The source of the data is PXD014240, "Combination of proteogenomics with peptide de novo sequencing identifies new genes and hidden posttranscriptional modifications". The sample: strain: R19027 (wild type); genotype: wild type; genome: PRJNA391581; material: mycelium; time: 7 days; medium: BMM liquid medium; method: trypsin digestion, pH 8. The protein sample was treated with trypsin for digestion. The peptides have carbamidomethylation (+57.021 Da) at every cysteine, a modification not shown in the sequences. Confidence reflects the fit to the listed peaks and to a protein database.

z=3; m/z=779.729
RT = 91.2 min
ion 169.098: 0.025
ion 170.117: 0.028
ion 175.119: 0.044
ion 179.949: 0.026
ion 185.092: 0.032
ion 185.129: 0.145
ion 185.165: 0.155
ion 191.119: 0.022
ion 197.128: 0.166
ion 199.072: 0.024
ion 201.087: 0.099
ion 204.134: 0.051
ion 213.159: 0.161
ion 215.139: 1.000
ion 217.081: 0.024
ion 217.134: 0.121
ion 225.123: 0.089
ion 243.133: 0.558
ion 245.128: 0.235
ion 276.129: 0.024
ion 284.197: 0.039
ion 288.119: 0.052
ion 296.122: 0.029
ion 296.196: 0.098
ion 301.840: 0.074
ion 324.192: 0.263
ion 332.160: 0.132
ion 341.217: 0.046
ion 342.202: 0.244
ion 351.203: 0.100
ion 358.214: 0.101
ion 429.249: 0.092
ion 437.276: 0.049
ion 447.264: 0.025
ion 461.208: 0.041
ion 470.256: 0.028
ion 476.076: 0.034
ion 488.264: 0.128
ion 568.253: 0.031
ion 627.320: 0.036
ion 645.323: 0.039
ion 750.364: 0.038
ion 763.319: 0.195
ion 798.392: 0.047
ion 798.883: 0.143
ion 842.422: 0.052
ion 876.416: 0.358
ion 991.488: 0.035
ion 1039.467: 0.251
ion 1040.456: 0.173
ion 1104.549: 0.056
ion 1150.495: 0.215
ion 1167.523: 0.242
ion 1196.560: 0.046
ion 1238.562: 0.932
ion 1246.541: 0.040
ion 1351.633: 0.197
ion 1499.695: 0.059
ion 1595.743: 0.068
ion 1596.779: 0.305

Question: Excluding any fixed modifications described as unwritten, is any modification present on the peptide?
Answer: No, nothing to report.

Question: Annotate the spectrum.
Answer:
m/z 215.14: a2
m/z 1238.56: y10
m/z 243.13: b2
m/z 876.42: y7
m/z 324.19: b3-H2O
m/z 1039.47: y8
m/z 342.20: b3
m/z 1167.52: y9
m/z 245.13: internal PF
m/z 1150.50: y9-NH3
m/z 1351.63: y11
m/z 763.32: y6
m/z 213.16: internal IV
m/z 185.17: internal IV-CO
m/z 185.13: internal LA
m/z 332.16: internal SPF
m/z 488.26: y4
m/z 217.13: internal PF-CO
m/z 358.21: internal PFI
m/z 351.20: y3
m/z 201.09: internal AE
m/z 429.25: internal PFIA
m/z 225.12: b2-H2O
m/z 1104.55: y19++
m/z 288.12: internal AES
m/z 204.13: y2
m/z 437.28: b4-H2O
m/z 798.39: y13++
m/z 284.20: internal VLA
m/z 185.09: internal SP
m/z 217.08: internal ES
m/z 199.07: internal ES-H2O

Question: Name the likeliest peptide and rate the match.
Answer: EIVLAESPFIAQYLCDHFGK
Estimated confidence: 99%
Also possible: none found

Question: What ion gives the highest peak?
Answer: mz=215.139; ion=a2; description=the first 2 residues (EI), charge 1+, minus CO

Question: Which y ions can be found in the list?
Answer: y2, y3, y4, y6, y7, y8, y9, y10, y11, y13 and y19.

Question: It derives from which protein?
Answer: Glutathione S-transferase (SMACR_02072, A0A8S8ZVH0), residues 74 to 93.

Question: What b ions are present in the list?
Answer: b2 and b3.